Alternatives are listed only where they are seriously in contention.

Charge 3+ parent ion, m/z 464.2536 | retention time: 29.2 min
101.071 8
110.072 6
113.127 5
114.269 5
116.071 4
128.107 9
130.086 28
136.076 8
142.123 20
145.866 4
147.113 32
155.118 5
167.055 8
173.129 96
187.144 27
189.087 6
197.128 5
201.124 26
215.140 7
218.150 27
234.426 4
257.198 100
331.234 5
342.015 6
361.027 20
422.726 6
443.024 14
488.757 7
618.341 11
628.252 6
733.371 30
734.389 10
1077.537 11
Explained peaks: 130.086 -> y1-NH3 | 147.113 -> y1 | 187.144 -> a2 | 197.128 -> b2-H2O | 201.124 -> y2-NH3 | 215.140 -> b2 | 218.150 -> y2 | 331.234 -> y3 | 422.726 -> y8-NH3++ | 488.757 -> y9++ | 618.341 -> y6 | 733.371 -> y7 | 1077.537 -> y10
Proposed sequence: ITVTDKDGTELAK
Confidence: 0.99
Next best: none found
Formula: C59H103N15O23 | Theoretical neutral mass: 1389.7351 Da | Error: +2.8 ppm | Cleavages seen: 8 of 12 | From protein: Uncharacterized protein (HMPREF9195_01318, A0AA87NPZ7) | Position in protein: 64-76 | Neutral mass: 1389.739 Da | Order not fixed by the main ion series: I1-T2, D5-K6, G8-E10

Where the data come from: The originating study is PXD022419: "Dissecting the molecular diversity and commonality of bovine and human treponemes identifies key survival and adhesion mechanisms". Sample details: material: cell pellet. Enzyme used for proteolysis: trypsin. Measurements were performed with Q Exactive as the instrument.